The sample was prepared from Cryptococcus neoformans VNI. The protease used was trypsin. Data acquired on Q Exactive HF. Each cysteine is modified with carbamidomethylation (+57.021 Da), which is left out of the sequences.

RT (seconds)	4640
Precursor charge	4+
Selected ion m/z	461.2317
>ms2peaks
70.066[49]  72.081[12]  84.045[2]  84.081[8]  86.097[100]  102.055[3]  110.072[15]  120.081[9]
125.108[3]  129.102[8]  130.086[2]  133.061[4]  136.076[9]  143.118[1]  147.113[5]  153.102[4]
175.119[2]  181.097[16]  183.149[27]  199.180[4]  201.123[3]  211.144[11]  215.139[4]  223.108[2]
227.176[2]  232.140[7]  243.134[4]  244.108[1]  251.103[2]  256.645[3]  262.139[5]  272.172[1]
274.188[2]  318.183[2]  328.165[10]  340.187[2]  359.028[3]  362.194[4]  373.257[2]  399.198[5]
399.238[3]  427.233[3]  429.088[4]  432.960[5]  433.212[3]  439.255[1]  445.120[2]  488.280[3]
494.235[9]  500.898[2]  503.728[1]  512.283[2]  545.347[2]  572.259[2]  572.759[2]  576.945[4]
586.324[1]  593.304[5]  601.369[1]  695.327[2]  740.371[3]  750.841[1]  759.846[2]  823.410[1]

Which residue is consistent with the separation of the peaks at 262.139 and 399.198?
Gap of 137.059 observed, consistent with residue mass 137.059 for histidine (H).

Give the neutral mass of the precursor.
The calculation (m/z − 1.00728) × 4 returns 1840.898 Da.

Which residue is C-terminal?
Lysine, written K.

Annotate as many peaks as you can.
86.097 (imm. L/I), 70.066 (imm. P), 183.149 (a2), 110.072 (imm. H), 72.081 (imm. V), 211.144 (b2), 120.081 (imm. F), 136.076 (imm. Y), 84.081 (imm. K-NH3), 129.102 (y1-H2O), 147.113 (y1), 262.139 (y2), 399.198 (y3), 432.960 (y14⁴⁺), 576.945 (y14³⁺), 243.134 (internal IE), 215.139 (internal IE-CO), 102.055 (imm. E), 256.645 (y4²⁺), 433.212 (y14⁴⁺+i), 223.108 (internal YS-CO), 572.759 (y9²⁺+i), 759.846 (y12²⁺), 512.283 (y4), 572.259 (y9²⁺), 340.187 (internal PIE), 130.086 (y1-NH3), 84.045 (imm. E-H2O), 695.327 (y11²⁺), 251.103 (internal YS), 750.841 (y12-H2O²⁺), 439.255 (internal PIEV), 586.324 (internal PIEVF), 503.728 (y8²⁺)

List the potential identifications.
{"LPIEVFHYSDELHDK": "almost certain"}